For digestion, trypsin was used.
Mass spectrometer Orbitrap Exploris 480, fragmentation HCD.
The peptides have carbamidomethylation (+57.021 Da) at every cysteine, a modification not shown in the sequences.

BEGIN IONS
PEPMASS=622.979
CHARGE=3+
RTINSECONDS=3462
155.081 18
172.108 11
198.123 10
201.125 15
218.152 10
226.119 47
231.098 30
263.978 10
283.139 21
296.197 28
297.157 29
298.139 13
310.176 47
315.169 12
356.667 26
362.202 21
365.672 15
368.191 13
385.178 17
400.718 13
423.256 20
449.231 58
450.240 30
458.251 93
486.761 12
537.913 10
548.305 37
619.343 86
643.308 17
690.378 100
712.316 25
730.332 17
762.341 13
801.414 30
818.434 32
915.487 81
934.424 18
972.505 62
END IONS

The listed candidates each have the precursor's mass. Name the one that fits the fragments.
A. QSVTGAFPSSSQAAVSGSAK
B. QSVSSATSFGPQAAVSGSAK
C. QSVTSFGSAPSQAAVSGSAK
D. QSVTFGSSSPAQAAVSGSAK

The answer is B.

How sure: 99%
Ions assigned: {"155.081": "int GP", "198.123": "int PQ-CO", "201.125": "y2-NH3+", "218.152": "y2+", "226.119": "int PQ", "283.139": "int GPQ", "297.157": "b3-H2O+", "298.139": "b3-NH3+", "310.176": "y7++", "315.169": "b3+", "362.202": "y4+", "368.191": "int PQAA", "385.178": "b4-NH3+", "400.718": "y9-H2O++", "449.231": "y5+", "458.251": "y10++", "486.761": "y11++", "548.305": "y6+", "619.343": "y7+", "643.308": "b7-H2O+", "690.378": "y8+", "730.332": "b8-H2O+", "801.414": "y9-NH3+", "818.434": "y9+", "915.487": "y10+", "934.424": "b10-H2O+", "972.505": "y11+"}